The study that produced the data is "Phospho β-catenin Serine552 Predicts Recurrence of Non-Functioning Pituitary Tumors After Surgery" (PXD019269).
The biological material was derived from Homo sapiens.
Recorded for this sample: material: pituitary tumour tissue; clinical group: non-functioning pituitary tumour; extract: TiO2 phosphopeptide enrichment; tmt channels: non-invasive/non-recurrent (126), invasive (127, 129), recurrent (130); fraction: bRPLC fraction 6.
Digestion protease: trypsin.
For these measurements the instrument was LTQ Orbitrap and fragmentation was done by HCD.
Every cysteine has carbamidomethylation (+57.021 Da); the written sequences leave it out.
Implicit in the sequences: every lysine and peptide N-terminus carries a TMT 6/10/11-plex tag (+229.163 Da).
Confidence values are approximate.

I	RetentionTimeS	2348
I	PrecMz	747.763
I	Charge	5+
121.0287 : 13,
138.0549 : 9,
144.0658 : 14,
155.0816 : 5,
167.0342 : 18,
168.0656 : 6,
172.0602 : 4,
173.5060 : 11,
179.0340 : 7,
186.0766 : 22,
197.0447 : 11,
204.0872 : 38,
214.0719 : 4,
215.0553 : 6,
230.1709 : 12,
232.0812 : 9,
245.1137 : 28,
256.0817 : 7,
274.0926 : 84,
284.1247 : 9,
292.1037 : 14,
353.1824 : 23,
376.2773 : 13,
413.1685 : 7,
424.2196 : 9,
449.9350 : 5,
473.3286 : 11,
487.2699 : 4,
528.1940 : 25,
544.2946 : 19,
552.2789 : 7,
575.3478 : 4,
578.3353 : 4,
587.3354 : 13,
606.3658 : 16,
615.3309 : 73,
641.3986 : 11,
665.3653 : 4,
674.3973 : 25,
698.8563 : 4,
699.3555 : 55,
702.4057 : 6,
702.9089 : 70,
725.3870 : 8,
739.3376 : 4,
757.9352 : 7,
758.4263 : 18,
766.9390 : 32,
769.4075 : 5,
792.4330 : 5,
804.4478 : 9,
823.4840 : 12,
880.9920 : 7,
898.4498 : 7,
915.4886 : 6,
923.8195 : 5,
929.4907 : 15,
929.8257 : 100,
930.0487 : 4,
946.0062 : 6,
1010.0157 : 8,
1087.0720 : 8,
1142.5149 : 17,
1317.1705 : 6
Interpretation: GEAGAPGEEDIQGPTKADTEK and O-linked sugar of composition HexNAc1Hex1NeuAc2 (+947.323 Da), position not fixed by the fragments - 90%
Labelled peaks: 138.0549 HexNAc fragment, 144.0658 HexNAc fragment, 155.0816 int PG, 168.0656 HexNAc-2H2O, 186.0766 HexNAc-H2O, 204.0872 HexNAc, 230.1709 tag ion, 274.0926 NeuAc-H2O, 284.1247 int PGE, 292.1037 NeuAc, 376.2773 y1, 413.1685 int PGEE, 449.9350 y8+++, 487.2699 b3, 528.1940 int PGEED, 544.2946 b4, 575.3478 y6++, 587.3354 a5, 606.3658 y3, 615.3309 b5, 674.3973 y8++, 702.9089 y9++, 757.9352 y10-H2O++, 758.4263 y10-NH3++, 766.9390 y10++, 769.4075 b7, 792.4330 y5, 823.4840 y11++, 880.9920 y12++, 898.4498 b8, 929.8257 Y0+++, 1087.0720 y16++, 1142.5149 b10